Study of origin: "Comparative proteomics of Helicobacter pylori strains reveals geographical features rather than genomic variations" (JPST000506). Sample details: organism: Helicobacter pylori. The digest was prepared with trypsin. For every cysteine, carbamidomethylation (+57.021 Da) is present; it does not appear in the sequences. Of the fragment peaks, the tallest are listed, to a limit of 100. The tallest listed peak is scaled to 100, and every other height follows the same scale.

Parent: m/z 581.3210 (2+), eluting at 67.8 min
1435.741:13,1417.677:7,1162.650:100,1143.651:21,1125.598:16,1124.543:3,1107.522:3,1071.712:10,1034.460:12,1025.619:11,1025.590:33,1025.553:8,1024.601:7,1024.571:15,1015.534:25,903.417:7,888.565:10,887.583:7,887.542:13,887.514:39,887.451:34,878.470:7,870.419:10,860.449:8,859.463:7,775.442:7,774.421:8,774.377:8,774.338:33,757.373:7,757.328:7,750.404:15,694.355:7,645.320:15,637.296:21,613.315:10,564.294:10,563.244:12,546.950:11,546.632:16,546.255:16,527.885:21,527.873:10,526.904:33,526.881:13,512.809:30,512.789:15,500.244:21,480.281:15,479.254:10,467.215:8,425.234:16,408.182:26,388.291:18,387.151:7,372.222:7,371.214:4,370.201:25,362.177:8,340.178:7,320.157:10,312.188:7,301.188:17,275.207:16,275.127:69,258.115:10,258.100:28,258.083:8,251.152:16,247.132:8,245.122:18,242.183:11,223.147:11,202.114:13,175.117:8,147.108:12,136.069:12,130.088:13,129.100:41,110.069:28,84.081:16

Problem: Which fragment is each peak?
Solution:
* 275.207 = y2
* 388.291 = y3
* 774.421 = y6
* 887.514 = y7
* 1024.571 = y8
* 512.789 = y8^2+
* 275.127 = b2
* 645.320 = b5
* 774.338 = b6
* 887.451 = b7
* 1015.534 = b8
* 130.088 = y1-NH3
* 370.201 = b3-H2O
* 757.328 = b6-NH3
* 870.419 = b7-NH3
* 247.132 = a2
* 387.151 = int EQE
* 84.081 = immonium K-NH3
* 110.069 = immonium H

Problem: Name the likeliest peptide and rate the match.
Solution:
#1 HHLEQELKK: 0.99

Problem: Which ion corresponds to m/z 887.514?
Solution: m/z 887.514 is identified as y7, representing the last 7 residues (LEQELKK), charge 1+.

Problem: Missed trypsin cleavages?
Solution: After K8; 1 in total.

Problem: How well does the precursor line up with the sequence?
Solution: Using the theoretical m/z of 581.3224, one obtains an error of -2.4 ppm.